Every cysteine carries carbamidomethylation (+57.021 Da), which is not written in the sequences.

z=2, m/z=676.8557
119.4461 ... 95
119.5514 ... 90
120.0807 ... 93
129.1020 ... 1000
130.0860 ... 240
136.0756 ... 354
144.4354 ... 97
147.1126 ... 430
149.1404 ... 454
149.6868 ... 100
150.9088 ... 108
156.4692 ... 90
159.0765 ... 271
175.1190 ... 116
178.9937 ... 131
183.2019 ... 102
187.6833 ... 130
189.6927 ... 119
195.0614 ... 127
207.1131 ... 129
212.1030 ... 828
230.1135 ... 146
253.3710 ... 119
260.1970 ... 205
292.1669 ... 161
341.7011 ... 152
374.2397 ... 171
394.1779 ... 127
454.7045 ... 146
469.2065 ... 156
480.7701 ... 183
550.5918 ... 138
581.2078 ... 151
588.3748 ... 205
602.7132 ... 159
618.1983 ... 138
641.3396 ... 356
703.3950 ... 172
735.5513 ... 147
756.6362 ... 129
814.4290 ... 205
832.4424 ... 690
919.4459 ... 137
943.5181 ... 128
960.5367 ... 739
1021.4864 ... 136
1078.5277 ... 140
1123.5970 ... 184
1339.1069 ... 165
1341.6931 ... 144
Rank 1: ASAYKEDLTNIK
Conf.: 99%
Also possible: none found
Protein: Dihydrofolate synthase/folylpolyglutamate synthase (Fjoh_0461, A5FMS8) | Location: 22-33 | Species: Flavobacterium johnsoniae | Peptide ends: one end was not made by the enzyme | Order not shown by the fragments: L8-T9
Assigned peaks: y1-18 (129.10); y1-17 (130.09); imm Y (136.08); y1 (147.11); b2 (159.08); b3-18 (212.10); b3 (230.11); y2 (260.20); internal YK (292.17); y3 (374.24); y8(2+) (480.77); y5 (588.37); y11(2+) (641.34); y6 (703.40); y7-18 (814.43); y7 (832.44); y8-17 (943.52); y8 (960.54); y9 (1123.60)

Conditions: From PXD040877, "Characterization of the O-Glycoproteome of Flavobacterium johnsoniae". The sample is from Flavobacterium johnsoniae UW101. Conditions of this sample: strain: UW101; extract: SDS-PAGE gel bands, trypsin digest. Cleavage enzyme: trypsin. The instrument was Orbitrap Fusion Lumos.